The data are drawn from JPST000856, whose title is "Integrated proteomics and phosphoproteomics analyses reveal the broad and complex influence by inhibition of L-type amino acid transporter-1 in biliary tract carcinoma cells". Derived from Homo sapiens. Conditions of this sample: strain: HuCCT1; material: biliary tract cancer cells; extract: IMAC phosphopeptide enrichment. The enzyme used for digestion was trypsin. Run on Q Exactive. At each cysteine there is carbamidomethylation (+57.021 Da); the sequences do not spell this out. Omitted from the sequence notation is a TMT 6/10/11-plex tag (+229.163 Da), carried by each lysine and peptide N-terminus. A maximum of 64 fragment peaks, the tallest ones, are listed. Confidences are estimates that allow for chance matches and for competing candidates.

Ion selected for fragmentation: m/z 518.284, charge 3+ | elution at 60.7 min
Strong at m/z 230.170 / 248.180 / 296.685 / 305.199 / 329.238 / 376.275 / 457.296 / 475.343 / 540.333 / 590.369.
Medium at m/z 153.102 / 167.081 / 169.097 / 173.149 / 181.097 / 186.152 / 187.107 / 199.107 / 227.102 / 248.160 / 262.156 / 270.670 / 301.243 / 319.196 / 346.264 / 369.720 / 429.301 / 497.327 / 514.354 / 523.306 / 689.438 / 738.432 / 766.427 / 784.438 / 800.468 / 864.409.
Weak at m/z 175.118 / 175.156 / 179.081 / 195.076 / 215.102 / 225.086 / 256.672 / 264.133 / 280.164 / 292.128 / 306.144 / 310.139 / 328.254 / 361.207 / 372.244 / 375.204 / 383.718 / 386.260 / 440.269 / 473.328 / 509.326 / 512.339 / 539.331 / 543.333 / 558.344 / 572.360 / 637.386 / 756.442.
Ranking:
* VQT(+79.97)PEVDVK - near certain, 99%
PTMs: phosphorylation on T3
Calculated monoisotopic mass: 1551.8315 Da
Share of listed intensity explained: 62%
Bond coverage: 6 of 8
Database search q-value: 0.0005
Protein: Neuroblast differentiation-associated protein AHNAK (AHNAK, Q09666)
Residues: 3364-3372
Organism: Homo sapiens
Residues whose order the peaks leave open: T3-E5
Peak identities:
| m/z | ion |
|---|---|
| 187.11 | VD-CO internal |
| 199.11 | PE-CO internal |
| 215.10 | VD internal |
| 227.10 | PE internal |
| 230.17 | tag ion |
| 301.24 | a1 |
| 329.24 | b1 |
| 376.28 | y1 |
| 429.30 | a2 |
| 440.27 | b2-NH3 |
| 457.30 | b2 |
| 475.34 | y2 |
| 540.33 | b3-H3PO4 |
| 572.36 | y3-H2O |
| 590.37 | y3 |
| 637.39 | b4-H3PO4 |
| 689.44 | y4 |
| 766.43 | b5-H3PO4 |
| 800.47 | y5-H2O |
| 864.41 | b5 |